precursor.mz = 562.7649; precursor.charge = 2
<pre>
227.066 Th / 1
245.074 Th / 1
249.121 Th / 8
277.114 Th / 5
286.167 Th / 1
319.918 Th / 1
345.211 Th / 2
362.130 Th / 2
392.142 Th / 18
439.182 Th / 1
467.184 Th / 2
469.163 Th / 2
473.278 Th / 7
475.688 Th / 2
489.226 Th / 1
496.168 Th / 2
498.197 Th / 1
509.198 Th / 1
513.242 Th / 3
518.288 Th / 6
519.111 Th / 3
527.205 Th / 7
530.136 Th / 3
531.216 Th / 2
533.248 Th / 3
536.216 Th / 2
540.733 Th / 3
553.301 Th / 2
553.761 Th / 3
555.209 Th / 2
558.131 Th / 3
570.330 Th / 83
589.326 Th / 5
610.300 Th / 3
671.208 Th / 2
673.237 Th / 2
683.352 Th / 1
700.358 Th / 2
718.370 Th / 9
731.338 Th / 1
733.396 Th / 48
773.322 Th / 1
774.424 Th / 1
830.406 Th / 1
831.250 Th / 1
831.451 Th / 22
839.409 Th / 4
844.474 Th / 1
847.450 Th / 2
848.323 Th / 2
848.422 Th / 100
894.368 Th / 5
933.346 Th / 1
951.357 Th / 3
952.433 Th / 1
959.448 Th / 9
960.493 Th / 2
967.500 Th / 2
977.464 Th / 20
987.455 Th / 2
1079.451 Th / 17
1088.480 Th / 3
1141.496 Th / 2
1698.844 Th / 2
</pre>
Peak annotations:
473.278: y4
570.330: y5 +P
733.396: y6 +Y
848.422: y7 +D
977.464: y8 +E
489.226: y8++
277.114: b2 +FE
392.142: b3 +D
555.209: b4 +Y
553.301: y5-NH3
830.406: y7-H2O
959.448: y8-H2O
249.121: a2
553.761: precursor-H2O++
227.066: int(ED-H2O)
245.074: int(ED)
What it could be: {"FEDYPQLGR": "99%"}
Modified residues: none
Formula: C51H73N13O16
Source protein: Elongation factor 1-alpha (PDIGIT_LOCUS4892, A0A9W4UAL4)
Position in protein: 680-688

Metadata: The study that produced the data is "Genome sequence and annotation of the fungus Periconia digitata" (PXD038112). This one is from Periconia digitata. Sample details: strain: Y3 (CNCM I-4278); material: mycelium. Proteins were proteolysed with trypsin. Spectra from timsTOF Pro.